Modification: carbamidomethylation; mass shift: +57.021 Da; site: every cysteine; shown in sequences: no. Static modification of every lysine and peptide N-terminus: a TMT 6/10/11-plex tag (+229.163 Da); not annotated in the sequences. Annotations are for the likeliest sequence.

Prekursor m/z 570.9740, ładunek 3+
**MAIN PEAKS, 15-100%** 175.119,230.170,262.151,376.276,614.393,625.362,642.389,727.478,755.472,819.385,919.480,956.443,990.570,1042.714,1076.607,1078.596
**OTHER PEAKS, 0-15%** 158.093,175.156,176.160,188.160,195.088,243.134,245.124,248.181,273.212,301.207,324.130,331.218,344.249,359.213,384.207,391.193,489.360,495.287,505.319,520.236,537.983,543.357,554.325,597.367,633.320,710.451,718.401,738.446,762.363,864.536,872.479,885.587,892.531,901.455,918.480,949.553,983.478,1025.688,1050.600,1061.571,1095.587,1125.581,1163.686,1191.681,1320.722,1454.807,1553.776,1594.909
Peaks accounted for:
mz,ion
175.12,y1 +R
262.15,y2 +S
391.19,y3 +E
520.24,y4 +E
633.32,y5 +L
762.36,y6 +E
819.39,y7 +G
956.44,y8 +H
642.39,b4
755.47,b5 +L
892.53,b6 +H
949.55,b7 +G
1078.60,b8 +E
1191.68,b9 +L
1320.72,b10 +E
158.09,y1-NH3
245.12,y2-NH3
554.33,b3-NH3
625.36,b4-NH3
738.45,b5-NH3
1061.57,b8-NH3
543.36,a3
614.39,a4
727.48,a5
864.54,a6
1050.60,a8
1163.69,a9
324.13,int HGE
230.17,tag ion
Best hit: RANALHGELEESR
Confidence in the match: 99%
PTMs: only the fixed ones | Matched intensity: 57% | Cleavages seen: 9 of 12 | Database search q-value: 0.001 | Neutral mass: 1709.900 Da | Order not fixed by the main ion series: R1-A4

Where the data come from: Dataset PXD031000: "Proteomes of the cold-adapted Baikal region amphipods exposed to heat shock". Conditions of this sample: organism: Eulimnogammarus verrucosus; material: whole body; mixed conditions: heat shock (24.6 °C, 24 h), control 6 °C before and after exposition, pooled reference. The digestion used trypsin. The mass spectrometer used for acquisition was Q Exactive. The peak lists were processed by MaxQuant, which moves fragments of known charge to their 1+ m/z.